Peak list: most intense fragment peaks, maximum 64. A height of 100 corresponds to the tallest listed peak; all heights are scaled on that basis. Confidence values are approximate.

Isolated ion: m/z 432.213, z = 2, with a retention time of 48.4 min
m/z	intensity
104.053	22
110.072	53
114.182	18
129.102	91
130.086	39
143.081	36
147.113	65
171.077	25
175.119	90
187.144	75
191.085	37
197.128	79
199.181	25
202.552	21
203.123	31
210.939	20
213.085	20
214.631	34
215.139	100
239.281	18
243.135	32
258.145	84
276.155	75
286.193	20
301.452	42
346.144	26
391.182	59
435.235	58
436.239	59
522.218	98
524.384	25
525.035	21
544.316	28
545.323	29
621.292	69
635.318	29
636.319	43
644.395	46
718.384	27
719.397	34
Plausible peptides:
1. ELVMDEK [99%]
Mods: none
Elemental formula: C36H62N8O14S
Matched intensity: 42%
Cleavages seen: 5 of 6
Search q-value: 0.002
Observed mass: 862.411 Da
Order not shown by the fragments: E1-L2
Peak annotations:
147.11 → y1
276.16 → y2
391.18 → y3
522.22 → y4
621.29 → y5
243.14 → b2
129.10 → y1-H2O
130.09 → y1-NH3
258.15 → y2-H2O
215.14 → a2
346.14 → int. VMD
104.05 → imm(M)

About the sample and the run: This one is from Sus scrofa domesticus. The peptides result from digestion with trypsin. Recorded with HCD fragmentation (instrument: Q Exactive HF).